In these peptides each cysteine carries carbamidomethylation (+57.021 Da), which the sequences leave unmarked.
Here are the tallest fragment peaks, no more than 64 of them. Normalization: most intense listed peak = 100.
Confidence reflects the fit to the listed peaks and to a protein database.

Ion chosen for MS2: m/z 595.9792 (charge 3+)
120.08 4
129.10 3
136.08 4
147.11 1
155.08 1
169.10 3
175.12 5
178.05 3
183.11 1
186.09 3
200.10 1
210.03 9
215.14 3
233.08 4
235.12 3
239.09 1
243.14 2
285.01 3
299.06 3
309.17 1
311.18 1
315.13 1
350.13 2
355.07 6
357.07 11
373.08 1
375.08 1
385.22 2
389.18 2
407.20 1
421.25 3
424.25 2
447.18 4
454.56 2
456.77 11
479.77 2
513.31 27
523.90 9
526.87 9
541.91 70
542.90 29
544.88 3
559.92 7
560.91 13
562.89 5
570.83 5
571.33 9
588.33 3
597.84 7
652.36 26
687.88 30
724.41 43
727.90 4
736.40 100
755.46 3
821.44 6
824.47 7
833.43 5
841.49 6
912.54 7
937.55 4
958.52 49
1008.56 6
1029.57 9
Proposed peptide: GGAEPAYDALSPLAAARR (fairly confident)
Modified residues: none | Calculated monoisotopic mass: 1784.9169 Da | Precursor error: -0.7 ppm | Bond coverage: 8 of 17 | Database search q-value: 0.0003 | Neutral mass: 1784.916 Da | Residues whose order the peaks leave open: G1-A3, A9-L10, S11-R17
Labelled peaks: 175.12 (y1) | 421.25 (y8²⁺) | 513.31 (y10²⁺) | 570.83 (y11²⁺) | 652.36 (y12²⁺) | 687.88 (y13²⁺) | 736.40 (y14²⁺) | 186.09 (b3) | 315.13 (b4) | 824.47 (y8-NH3) | 727.90 (y14-NH3²⁺) | 350.13 (int(AYD)) | 424.25 (int(PLAAA)) | 447.18 (int(PAYD)) | 136.08 (Imm-Y)

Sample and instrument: Organism(s): Chlamydomonas reinhardtii. Sample conditions: material: isolated lipid droplets; treatment: nitrogen starvation; genotype: abhd1-2 knockout. Peptides were produced with trypsin as the protease. Spectra from Q Exactive HF.